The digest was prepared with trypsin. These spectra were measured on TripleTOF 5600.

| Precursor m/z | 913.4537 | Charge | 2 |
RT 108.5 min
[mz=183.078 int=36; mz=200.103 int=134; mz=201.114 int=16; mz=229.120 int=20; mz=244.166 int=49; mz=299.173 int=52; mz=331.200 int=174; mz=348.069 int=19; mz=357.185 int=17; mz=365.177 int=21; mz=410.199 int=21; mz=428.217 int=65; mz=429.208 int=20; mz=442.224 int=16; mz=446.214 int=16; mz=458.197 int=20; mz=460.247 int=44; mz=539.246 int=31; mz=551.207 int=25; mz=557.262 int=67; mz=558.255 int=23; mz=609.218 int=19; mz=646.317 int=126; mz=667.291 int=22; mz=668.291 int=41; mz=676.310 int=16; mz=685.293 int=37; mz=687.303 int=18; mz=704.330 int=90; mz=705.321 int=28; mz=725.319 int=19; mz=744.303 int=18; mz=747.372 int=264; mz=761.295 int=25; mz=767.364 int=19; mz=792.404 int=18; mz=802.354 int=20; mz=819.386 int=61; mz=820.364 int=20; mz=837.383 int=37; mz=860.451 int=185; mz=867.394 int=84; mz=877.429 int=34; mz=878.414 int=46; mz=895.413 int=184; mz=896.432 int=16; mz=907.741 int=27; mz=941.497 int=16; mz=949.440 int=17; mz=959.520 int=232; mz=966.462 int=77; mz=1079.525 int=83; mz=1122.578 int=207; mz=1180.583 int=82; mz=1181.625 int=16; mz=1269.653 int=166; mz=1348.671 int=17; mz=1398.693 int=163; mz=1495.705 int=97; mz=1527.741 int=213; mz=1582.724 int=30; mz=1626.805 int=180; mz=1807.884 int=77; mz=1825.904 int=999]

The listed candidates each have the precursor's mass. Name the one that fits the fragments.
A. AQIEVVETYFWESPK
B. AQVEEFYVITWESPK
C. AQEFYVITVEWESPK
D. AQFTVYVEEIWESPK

B, i.e. AQVEEFYVITWESPK. Matched fragment ions of the b and y series: 10 for A, 23 for B, 9 for C and 9 for D.

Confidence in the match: very high
Peak annotations: 244.166 -> y2; 331.200 -> y3; 460.247 -> y4; 646.317 -> y5; 747.372 -> y6; 860.451 -> y7; 959.520 -> y8; 1122.578 -> y9; 1269.653 -> y10; 1398.693 -> y11; 1527.741 -> y12; 1626.805 -> y13; 200.103 -> b2; 299.173 -> b3; 428.217 -> b4; 557.262 -> b5; 704.330 -> b6; 867.394 -> b7; 966.462 -> b8; 1079.525 -> b9; 1180.583 -> b10; 1495.705 -> b12; 1582.724 -> b13; 442.224 -> y4-H2O; 941.497 -> y8-H2O; 183.078 -> b2-NH3; 410.199 -> b4-H2O; 539.246 -> b5-H2O; 687.303 -> b6-NH3; 949.440 -> b8-NH3; 1348.671 -> b11-H2O; 1825.904 -> parent; 229.120 -> internal VE